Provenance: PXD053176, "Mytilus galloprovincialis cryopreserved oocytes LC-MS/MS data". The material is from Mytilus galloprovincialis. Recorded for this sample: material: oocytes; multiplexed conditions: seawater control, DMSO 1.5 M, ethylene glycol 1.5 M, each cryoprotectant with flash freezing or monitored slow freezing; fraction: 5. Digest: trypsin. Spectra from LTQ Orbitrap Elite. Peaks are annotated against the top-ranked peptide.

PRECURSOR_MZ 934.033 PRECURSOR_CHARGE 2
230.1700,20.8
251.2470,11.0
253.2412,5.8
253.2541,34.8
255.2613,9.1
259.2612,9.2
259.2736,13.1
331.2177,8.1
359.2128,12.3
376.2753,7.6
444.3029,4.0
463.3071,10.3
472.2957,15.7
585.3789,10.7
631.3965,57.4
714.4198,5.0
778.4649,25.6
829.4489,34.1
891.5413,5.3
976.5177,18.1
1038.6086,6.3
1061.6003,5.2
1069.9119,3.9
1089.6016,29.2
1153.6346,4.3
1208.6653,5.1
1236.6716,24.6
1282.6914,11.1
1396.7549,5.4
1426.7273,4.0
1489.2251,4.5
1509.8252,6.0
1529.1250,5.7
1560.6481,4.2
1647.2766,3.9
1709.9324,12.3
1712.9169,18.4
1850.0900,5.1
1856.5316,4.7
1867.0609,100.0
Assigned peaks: 376.2753 = y1 +K[+229.1629] | 463.3071 = y2 +S | 631.3965 = y4 +PA | 778.4649 = y5 +F | 891.5413 = y6 +L | 1038.6086 = y7 +F | 1153.6346 = y8 +D | 1282.6914 = y9 +E | 359.2128 = b1 +[+229.1629]-E | 472.2957 = b2 +L | 585.3789 = b3 +I | 714.4198 = b4 +E | 829.4489 = b5 +D | 976.5177 = b6 +F | 1089.6016 = b7 +L | 1236.6716 = b8 +F | 331.2177 = a1 | 444.3029 = a2 | 1061.6003 = a7 | 1867.0609 = precursor | 230.1700 = cleaved tag
Proposed sequence: [+229.1629]-ELIEDFLFPASK[+229.1629]
Posterior probability: 99%
Not ruled out: none in contention
Mods: a TMT 6/10/11-plex tag on the N-terminus and a TMT 6/10/11-plex tag on K12
Formula: C83[13C]8H141N15[15N]2O24
Monoisotopic mass: 1866.0544 Da
Intensity explained: 71%
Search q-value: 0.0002
Protein: Ubiquitin carboxyl-terminal hydrolase 9/24 (MGAL_10B029378, A0A8B6BZS0)
Residues: 1090-1101
Taxon: Mytilus galloprovincialis
Stretches of unproven order: P9-A10